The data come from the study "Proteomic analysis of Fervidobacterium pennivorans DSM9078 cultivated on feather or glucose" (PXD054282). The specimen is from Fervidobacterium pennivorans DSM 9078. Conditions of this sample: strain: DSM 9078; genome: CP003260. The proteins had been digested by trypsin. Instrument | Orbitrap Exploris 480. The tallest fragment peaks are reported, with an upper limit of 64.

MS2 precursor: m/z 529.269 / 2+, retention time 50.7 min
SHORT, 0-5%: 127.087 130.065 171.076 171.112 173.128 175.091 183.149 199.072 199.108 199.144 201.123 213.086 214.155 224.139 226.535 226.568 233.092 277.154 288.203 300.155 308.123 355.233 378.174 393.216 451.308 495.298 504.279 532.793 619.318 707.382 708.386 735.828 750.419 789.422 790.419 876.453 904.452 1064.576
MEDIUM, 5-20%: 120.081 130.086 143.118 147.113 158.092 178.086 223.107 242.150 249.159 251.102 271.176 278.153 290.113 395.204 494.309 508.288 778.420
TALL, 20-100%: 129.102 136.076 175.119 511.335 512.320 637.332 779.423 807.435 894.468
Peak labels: 175.119 = y1, 395.204 = y3, 508.288 = y4, 637.332 = y5, 750.419 = y6, 807.435 = y7, 894.468 = y8, 251.102 = b2, 308.123 = b3, 158.092 = y1-NH3, 378.174 = y3-NH3, 619.318 = y5-H2O, 789.422 = y7-H2O, 876.453 = y8-H2O, 233.092 = b2-H2O, 290.113 = b3-H2O, 223.107 = a2, 143.118 = internal GI-CO, 171.112 = internal GI, 300.155 = internal GIE, 136.076 = imm(Y)
Putative peptide: YSGIEIGYR, confident, 99%
Formula: C48H72N12O15 | Theoretical neutral mass: 1056.5240 Da | Intensity explained: 51% | Cleavages seen: 7 of 8 | Observed mass: 1056.523 Da